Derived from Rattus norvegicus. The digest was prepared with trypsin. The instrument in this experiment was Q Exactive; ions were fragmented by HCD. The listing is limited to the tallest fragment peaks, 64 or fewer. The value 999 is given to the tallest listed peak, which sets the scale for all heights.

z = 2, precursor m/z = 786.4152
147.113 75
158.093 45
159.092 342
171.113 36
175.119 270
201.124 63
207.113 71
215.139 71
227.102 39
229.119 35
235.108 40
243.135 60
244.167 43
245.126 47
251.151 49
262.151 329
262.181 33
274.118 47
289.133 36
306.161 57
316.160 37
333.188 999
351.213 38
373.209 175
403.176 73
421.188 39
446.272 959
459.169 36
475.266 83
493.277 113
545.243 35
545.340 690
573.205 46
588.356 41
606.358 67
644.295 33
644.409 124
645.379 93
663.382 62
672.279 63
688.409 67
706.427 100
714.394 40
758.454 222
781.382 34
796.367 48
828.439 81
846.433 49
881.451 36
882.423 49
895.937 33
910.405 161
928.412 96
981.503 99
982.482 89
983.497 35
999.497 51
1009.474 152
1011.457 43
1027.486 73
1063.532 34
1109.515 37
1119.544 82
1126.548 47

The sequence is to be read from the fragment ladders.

The neutral mass calculated from the precursor m/z 786.4152 and charge 2+ is 1570.816 Da.

y series | from C-terminus | start H2O + H+ (19.018):
y1 175.119: +156.101 = R
y2 262.151: +87.032 = S
y3 333.188: +71.037 = A
y4 446.272: +113.084 = L/I
y5 545.340: +99.068 = V
y6 644.409: +99.069 = V
y7 758.454: +114.045 = N
MH+ exceeds the last y ion by 813.37, corresponding to a gap that this step does not resolve

b series read N-terminus first; origin at a proton (1.007):
b2 243.135: +242.128 = a gap (could be E + L/I, or K + N, in either order)
b4 493.277: +250.142 = a gap (could be H + L/I, in either order)
b5 606.358: +113.081 = L/I
b6 663.382: +57.024 = G
b(n) 928.412: +265.030 = a gap that this step does not resolve
b(n) 1027.486: +99.074 = V
b(n) 1126.548: +99.062 = V

b 663.382 plus y 758.454 differs from the neutral mass plus two protons by 150.99 = C(+47.98)

Reading, N- to C-terminus: <242.128><250.142>LGC[Trioxidation]NVVLASR (unresolved stretches are given as masses). L is written for L/I.

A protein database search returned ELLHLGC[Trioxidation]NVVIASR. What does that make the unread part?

The gap of 242.128 is EL, calculated 242.127.
The gap of 250.142 is LH, calculated 250.143.
Its calculated mass is 1570.814 Da, and the precursor gives 1570.816.

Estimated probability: 0.90
Ions assigned:
ion	m/z
y1-NH3	158.093
int LG	171.113
y1	175.119
a2	215.139
b2	243.135
y2-NH3	245.126
int LH	251.151
y2	262.151
y3-NH3	316.160
y3	333.188
y4	446.272
b4-H2O	475.266
b4	493.277
y5	545.340
b5-H2O	588.356
b5	606.358
y6	644.409
b6	663.382
y7	758.454
b7-H2O	796.367
b8-H2O	910.405
b8	928.412
a9	999.497
b9-H2O	1009.474
b9	1027.486
b10	1126.548